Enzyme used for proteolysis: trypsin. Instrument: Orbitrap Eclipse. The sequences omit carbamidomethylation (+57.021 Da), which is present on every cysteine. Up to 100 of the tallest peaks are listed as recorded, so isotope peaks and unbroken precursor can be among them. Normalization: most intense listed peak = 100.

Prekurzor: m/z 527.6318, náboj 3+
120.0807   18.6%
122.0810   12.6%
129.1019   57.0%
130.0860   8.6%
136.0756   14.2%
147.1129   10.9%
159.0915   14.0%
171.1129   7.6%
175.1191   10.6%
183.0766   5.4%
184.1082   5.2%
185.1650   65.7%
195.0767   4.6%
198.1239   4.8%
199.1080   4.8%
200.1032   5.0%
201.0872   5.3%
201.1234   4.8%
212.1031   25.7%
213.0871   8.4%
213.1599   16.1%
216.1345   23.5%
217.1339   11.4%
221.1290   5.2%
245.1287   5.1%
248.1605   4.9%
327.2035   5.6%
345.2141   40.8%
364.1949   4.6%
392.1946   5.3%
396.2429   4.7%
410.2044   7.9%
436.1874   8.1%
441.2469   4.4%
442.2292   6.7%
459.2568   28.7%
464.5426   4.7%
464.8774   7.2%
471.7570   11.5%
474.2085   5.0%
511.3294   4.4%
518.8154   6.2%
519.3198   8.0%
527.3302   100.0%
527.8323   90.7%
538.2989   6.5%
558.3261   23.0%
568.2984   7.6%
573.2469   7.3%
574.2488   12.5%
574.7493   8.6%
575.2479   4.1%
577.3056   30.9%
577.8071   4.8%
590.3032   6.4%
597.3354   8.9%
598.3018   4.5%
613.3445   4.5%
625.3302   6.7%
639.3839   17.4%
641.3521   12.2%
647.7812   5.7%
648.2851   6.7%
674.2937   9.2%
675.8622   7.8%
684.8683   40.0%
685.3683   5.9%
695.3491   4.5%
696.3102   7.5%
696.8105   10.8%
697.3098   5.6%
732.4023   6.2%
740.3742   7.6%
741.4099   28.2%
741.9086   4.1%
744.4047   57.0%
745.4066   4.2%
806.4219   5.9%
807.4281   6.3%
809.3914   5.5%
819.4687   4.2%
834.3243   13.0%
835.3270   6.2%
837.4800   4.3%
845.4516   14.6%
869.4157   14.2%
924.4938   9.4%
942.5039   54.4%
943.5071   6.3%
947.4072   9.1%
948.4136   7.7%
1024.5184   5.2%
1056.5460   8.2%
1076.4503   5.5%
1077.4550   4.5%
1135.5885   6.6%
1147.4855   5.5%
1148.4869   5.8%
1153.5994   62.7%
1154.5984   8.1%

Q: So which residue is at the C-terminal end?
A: K (lysine).

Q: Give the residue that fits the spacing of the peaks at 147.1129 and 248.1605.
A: It works out to 101.0476, which fits threonine (T) (residue mass 101.0477).

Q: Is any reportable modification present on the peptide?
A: No modification to report.

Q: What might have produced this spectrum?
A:
- VLSKPNPTWVNPTK (prob. 99%)

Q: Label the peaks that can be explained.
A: 185.17: a_2, 1153.60: y_10, 129.10: y_1-H2O, 744.40: y_6, 942.50: y_8, 345.21: y_3, 684.87: y_12^2, 577.31: y_10^2, 459.26: y_4, 741.41: y_13^2, 212.10: internal PN, 216.13: internal SK, 558.33: y_5, 639.38: b_6, 213.16: b_2, 845.45: y_7, 159.09: Imm-W, 641.35: y_11^2, 471.76: y_8^2, 147.11: y_1, 924.49: y_8-H2O, 130.09: y_1-NH3, 1056.55: y_9, 1154.60: y_10 iso1, 410.20: internal PNPT, 675.86: y_12-H2O^2, 568.30: y_10-H2O^2, 171.11: internal PT-CO, 442.23: y_4-NH3, 1135.59: y_10-H2O, 943.51: y_8 iso1, 732.40: y_13-H2O^2, 685.37: y_12^2 iso1, 327.20: y_3-H2O, 221.13: y_4-H2O^2, 184.11: internal PN-CO, 248.16: y_2, 201.12: internal LS, 577.81: y_10^2 iso1, 199.11: internal PT, 198.12: internal SK-H2O, 364.19: y_6-NH3^2, 695.35: internal PNPTWV, 598.30: internal PTWVN, 441.25: y_4-H2O, 837.48: b_8, 745.41: y_6 iso1, 819.47: b_8-H2O, 741.91: y_13^2 iso1